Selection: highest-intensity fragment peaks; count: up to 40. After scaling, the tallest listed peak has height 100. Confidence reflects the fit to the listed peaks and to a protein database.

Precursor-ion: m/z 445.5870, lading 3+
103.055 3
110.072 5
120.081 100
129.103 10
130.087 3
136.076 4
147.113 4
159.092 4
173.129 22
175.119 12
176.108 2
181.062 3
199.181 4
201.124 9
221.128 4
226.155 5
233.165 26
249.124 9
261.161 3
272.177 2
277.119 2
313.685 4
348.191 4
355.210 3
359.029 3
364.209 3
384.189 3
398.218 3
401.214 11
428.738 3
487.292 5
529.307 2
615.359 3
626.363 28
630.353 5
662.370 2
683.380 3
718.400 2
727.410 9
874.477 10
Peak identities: 120.081 -> imm(F) | 173.129 -> IS-CO internal | 175.119 -> y1 | 201.124 -> IS internal | 221.128 -> FT-CO internal | 226.155 -> PK internal | 233.165 -> a2 | 249.124 -> FT internal | 261.161 -> b2 | 313.685 -> y5++ | 348.191 -> b3 | 364.209 -> y6++ | 384.189 -> y3-NH3 | 401.214 -> y3 | 428.738 -> y7-H2O++ | 529.307 -> y4 | 626.363 -> y5 | 727.410 -> y6 | 874.477 -> y7
Candidate: FISLFTPKPER [almost certain, 99%]
Modified residues: none
Mass error: -0.2 ppm
Share of listed intensity explained: 77%
Cleavages seen: 8 of 10
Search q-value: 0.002
From protein: Complex I intermediate-associated protein 84, mitochondrial (cia84, O42637)
Species: Neurospora crassa
Order taken from the database: F1-I2, P9-E10

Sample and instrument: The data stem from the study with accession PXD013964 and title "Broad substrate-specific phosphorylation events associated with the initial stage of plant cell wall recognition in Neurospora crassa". The sample was prepared from Neurospora crassa. The sample: strain: FGSC 2489; genotype: wild type; medium: Vogel's salts, pre-grown on 2% sucrose; treatment: D-galacturonic acid + L-rhamnose; dose: 1 mM each; time: 2 minute. Proteolysis: trypsin. MS/MS acquired on Q Exactive.